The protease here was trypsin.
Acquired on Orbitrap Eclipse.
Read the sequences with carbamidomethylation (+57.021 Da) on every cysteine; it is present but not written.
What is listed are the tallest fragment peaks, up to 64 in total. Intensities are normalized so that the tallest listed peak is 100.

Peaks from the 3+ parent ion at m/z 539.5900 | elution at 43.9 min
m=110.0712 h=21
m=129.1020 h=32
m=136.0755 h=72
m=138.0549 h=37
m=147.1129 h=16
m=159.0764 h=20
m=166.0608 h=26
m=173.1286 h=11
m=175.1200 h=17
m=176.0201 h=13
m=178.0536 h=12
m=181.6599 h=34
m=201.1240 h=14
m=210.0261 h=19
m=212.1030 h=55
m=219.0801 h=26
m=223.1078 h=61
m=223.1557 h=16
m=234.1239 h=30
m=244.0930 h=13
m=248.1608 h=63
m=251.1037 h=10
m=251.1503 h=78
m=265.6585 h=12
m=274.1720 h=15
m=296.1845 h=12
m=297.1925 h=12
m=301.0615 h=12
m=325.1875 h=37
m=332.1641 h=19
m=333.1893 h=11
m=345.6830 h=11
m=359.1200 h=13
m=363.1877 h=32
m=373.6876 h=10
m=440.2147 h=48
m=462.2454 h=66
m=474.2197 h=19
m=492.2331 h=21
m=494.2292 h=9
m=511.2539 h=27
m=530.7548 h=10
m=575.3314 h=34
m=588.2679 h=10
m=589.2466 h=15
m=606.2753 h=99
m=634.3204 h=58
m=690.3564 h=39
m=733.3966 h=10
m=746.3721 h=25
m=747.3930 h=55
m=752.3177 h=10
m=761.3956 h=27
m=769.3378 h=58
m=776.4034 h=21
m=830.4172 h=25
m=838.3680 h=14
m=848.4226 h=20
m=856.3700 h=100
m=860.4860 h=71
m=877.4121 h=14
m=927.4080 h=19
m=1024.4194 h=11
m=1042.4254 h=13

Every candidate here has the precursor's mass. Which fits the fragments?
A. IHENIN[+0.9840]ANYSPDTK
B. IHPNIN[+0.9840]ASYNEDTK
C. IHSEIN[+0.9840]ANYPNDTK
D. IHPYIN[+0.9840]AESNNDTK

B (IHPNIN[+0.9840]ASYNEDTK). Matched fragment ions of the b and y series: 5 for A, 16 for B, 4 for C and 4 for D.

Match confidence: 0.99
Explained peaks:
- H immonium, 110.07
- y1-H2O, 129.10
- Y immonium, 136.08
- y1, 147.11
- int(AS), 159.08
- int(PN), 212.10
- int(SY-CO), 223.11
- a2, 223.16
- int(NE), 244.09
- y2, 248.16
- int(SY), 251.10
- b2, 251.15
- int(PNI), 325.19
- b6²⁺, 345.68
- int(NED), 359.12
- y3, 363.19
- int(PNIN[+0.9840]), 440.21
- b4, 462.25
- y4-H2O, 474.22
- y4, 492.23
- int(PNIN[+0.9840]A), 511.25
- b5, 575.33
- y5-H2O, 588.27
- y5-NH3, 589.25
- y5, 606.28
- b6, 690.36
- a7, 733.40
- y6-NH3, 752.32
- b7, 761.40
- y6, 769.34
- b8-H2O, 830.42
- b8, 848.42
- y7, 856.37
- y8, 927.41
- y9-H2O, 1024.42
- y9, 1042.43